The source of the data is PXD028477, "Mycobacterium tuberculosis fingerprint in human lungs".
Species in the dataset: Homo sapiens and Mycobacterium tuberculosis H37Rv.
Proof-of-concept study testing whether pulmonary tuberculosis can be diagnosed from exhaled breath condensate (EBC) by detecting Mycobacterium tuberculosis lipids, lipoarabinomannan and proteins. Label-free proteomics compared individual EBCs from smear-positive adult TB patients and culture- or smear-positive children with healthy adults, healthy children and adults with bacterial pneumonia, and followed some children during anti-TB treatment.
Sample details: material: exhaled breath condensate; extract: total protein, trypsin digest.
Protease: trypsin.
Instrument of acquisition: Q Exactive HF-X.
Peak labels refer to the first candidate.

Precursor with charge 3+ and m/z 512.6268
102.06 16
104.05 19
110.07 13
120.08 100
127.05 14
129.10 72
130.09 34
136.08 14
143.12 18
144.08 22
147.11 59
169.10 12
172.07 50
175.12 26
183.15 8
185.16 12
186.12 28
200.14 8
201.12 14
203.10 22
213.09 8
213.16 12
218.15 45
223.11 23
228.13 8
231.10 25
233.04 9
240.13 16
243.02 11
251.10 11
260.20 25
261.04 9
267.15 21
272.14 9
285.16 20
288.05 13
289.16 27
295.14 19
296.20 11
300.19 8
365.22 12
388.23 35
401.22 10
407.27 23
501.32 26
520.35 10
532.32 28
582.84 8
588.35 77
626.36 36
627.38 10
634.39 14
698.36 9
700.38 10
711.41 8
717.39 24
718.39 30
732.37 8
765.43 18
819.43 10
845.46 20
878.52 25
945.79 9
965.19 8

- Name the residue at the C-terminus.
  K, that is, lysine.

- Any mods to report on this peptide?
  Yes, carbamidomethylation on K6.

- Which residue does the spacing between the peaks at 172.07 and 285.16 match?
  The gap amounts to 113.09; the matching residue is leucine or isoleucine (L/I) at residue mass 113.08.

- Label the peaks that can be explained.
  147.11 [y_1], 260.20 [y_2], 407.27 [y_3], 520.35 [y_4], 634.39 [y_5], 765.43 [y_6], 878.52 [y_7], 532.32 [y_8^2], 582.84 [y_9^2], 626.36 [y_10^2], 711.41 [y_12^2], 172.07 [b_2], 285.16 [b_3], 129.10 [y_1-H2O], 130.09 [y_1-NH3], 144.08 [a_2], 104.05 [immonium M], 120.08 [immonium F]

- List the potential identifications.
  NGISTK(+57.02)LMNIFLK
Estimated confidence: probable, 90%
Not ruled out: none close